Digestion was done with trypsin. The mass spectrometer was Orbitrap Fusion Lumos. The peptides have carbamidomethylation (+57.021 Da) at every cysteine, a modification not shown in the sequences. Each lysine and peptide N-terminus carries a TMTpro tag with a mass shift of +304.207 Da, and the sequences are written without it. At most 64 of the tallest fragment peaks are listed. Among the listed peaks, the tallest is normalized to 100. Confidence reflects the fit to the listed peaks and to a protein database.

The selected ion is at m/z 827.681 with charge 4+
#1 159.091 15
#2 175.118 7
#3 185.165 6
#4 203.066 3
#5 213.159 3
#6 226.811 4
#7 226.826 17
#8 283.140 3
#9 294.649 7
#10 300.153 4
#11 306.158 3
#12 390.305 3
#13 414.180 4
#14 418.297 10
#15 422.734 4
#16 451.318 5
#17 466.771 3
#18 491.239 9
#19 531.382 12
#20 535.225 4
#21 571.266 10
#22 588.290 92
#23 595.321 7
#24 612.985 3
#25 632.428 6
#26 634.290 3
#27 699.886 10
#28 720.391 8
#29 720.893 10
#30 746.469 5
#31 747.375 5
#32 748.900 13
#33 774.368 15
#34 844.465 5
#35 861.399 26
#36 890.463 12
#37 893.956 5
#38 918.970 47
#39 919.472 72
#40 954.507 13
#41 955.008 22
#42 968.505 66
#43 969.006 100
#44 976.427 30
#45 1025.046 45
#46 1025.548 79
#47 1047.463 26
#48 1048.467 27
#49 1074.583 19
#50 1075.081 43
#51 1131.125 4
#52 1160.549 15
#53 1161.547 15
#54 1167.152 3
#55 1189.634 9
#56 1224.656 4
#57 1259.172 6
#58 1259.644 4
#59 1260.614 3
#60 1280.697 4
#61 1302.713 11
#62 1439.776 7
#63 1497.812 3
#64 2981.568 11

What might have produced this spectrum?
#1 LLTNEGQEIHGPGEGVLVIADSWPGQMR (prob. 0.99)

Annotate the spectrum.
y1 = 175.118 | y2 = 306.158 | y4 = 491.239 | y5 = 588.290 | y5(2+) = 294.649 | y6 = 774.368 | y7 = 861.399 | y8 = 976.427 | y9 = 1047.463 | y10 = 1160.549 | b1 = 418.297 | b2 = 531.382 | b3 = 632.428 | b4 = 746.469 | b8 = 1189.634 | b9 = 1302.713 | b10 = 1439.776 | b10(2+) = 720.391 | b11(2+) = 748.900 | b14(2+) = 890.463 | b15(2+) = 918.970 | b16(2+) = 968.505 | b17(2+) = 1025.046 | b18(2+) = 1074.583 | b19(2+) = 1131.125 | y5-17 = 571.266 | a1 = 390.305 | internal-VL-28 = 185.165 | internal-DS = 203.066 | internal-VL = 213.159 | internal-PGQ = 283.140 | internal-IAD = 300.153 | internal-PGQM = 414.180 | imm. W = 159.091 | b10(2+) iso1 = 720.893 | b15(2+) iso1 = 919.472 | b16(2+) iso1 = 969.006 | b17(2+) iso1 = 1025.548 | y9 iso1 = 1048.467 | b18(2+) iso1 = 1075.081 | y10 iso1 = 1161.547

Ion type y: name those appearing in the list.
y1, y2, y4, y5, y6, y7, y8, y9 and y10.

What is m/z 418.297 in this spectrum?
Peak m/z 418.297 -> b1: the first residue (L), charge 1+.

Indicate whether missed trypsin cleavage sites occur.
Zero missed sites.

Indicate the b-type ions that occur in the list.
b1, b2, b3, b4, b8, b9, b10, b11, b14, b15, b16, b17, b18 and b19.